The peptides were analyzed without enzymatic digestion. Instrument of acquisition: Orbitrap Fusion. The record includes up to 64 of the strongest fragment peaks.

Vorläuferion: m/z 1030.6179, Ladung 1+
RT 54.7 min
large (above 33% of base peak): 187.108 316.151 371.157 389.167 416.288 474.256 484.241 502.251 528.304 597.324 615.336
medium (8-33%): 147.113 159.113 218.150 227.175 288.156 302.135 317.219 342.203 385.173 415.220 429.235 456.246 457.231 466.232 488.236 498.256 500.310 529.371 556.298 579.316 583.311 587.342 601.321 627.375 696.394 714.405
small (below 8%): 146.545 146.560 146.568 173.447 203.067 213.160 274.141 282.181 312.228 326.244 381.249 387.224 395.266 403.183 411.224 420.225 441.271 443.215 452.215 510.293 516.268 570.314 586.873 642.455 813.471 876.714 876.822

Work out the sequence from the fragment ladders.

The neutral mass of the precursor (m/z 1030.6179, 1+) is 1029.611 Da.

We read the y series from the C-terminus, starting from water plus a proton (19.018):
y1 147.113: +128.095 = K
y2 218.150: +71.037 = A
y3 317.219: +99.069 = V
y4 416.288: +99.069 = V
y5 529.371: +113.083 = L/I
y6 642.455: +113.084 = L/I
From the last y ion up to MH+: 388.16 = residues not identified by this step

The b ladder begins at 1.007 (a proton) and is read from the N-terminus:
b2 187.108: +186.101 = a gap that could be S + V
b3 274.141: +87.033 = S
b4 389.167: +115.026 = D
b5 502.251: +113.084 = L/I
b6 615.336: +113.085 = L/I
b7 714.405: +99.069 = V
b8 813.471: +99.066 = V
Mass difference, last b ion to MH+ minus H2O: 199.14 = a gap that could be A + K

The steps fix (186.101 Da)SDLLVVAK, where a mass stands for residues that they leave open. Mass does not tell L from I, so L stands for either.

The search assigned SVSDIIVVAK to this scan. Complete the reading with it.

Gap 186.101 -> SV (186.100)
The whole peptide comes to 1029.607 Da, against 1029.611 measured.

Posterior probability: 99%
Fragment matches: b4 at 389.167, b5-H2O at 484.241, b5 at 502.251, b6-H2O at 597.324, b6 at 615.336, a5 at 474.256, int SDI at 316.151, y4 at 416.288, b2 at 187.108, b7-H2O at 696.394, int SDII at 429.235, y3 at 317.219, b7 at 714.405, y2 at 218.150, a6 at 587.342, a2 at 159.113, y5 at 529.371, int VSDI at 415.220, int II at 227.175, int DII at 342.203, y1 at 147.113, int VSD at 302.135, b8 at 813.471, int IV at 213.160, b3 at 274.141, int SD at 203.067, int IIV at 326.244, int IVV at 312.228, y6 at 642.455, int DIIV at 441.271